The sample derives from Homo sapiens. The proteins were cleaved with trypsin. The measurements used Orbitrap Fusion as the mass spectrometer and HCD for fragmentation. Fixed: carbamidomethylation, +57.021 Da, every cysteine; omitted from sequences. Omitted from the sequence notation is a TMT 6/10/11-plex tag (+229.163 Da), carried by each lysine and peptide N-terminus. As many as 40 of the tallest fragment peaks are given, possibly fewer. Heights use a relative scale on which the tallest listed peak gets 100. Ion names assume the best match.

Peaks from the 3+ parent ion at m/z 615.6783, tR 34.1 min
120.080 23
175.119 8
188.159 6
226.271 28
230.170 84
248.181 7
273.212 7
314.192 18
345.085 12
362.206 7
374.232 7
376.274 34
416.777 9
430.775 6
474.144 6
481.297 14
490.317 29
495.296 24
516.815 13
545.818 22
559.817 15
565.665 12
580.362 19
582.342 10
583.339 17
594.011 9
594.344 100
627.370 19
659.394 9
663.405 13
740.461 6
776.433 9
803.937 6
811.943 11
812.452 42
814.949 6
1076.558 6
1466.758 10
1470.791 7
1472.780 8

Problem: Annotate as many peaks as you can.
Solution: 376.274 = y1 +K, 580.362 = y3 +GF, 374.232 = b2++ +CK, 430.775 = b3++ +L, 495.296 = b4++ +E, 559.817 = b5++ +E, 663.405 = y4-CH4SO, 362.206 = a1, 594.344 = parent-CH4SO+++, 120.080 = F immonium, 230.170 = whole tag

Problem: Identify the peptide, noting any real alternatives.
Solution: CKLEEM[Oxidation]GFK
Confidence: 99%
Runners-up: none

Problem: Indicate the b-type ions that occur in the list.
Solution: b2, b3, b4 and b5.

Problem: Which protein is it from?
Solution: Septin-6 (SEPTIN6, Q14141), residues 301 to 309; number of other genes with the same peptide: 1.

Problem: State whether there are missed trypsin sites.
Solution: The enzyme failed to cut after K2, giving a count of 1.